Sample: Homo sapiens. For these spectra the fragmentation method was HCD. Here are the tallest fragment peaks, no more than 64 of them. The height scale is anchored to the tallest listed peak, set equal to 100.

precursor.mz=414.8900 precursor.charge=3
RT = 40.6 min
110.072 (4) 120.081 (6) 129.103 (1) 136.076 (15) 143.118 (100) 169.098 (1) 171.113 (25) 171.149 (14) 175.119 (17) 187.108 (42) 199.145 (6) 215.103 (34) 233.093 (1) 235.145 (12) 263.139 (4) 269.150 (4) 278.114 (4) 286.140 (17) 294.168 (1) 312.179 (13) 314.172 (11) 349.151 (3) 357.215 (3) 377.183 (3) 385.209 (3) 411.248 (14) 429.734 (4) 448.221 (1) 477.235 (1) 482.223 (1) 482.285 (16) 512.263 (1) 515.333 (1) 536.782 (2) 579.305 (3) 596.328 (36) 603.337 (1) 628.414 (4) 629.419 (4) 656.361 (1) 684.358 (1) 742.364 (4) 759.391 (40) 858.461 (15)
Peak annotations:
175.119  y1 +R
312.179  y2 +H
411.248  y3 +V
482.285  y4 +A
596.328  y5 +N
759.391  y6 +Y
858.461  y7 +V
429.734  y7²⁺
536.782  y9²⁺ +DV
171.113  b2 +GL
286.140  b3 +D
385.209  b4 +V
294.168  y2-H2O
579.305  y5-NH3
742.364  y6-NH3
143.118  a2
357.215  a4
171.149  internal VV-CO
187.108  internal DV-CO
199.145  internal VV
215.103  internal DV
235.145  internal VY-CO
263.139  internal VY
278.114  internal YN
314.172  internal DVV
349.151  internal YNA
377.183  internal VYN
448.221  internal VYNA
477.235  internal DVVY
110.072  immonium H
136.076  immonium Y
Peptide call: GLDVVYNAVHR - good
Modifications: none | Precursor mass error: -2.8 ppm | Intensity explained: 94% | Bond coverage: 9 of 10 | Residues whose order the peaks leave open: G1-L2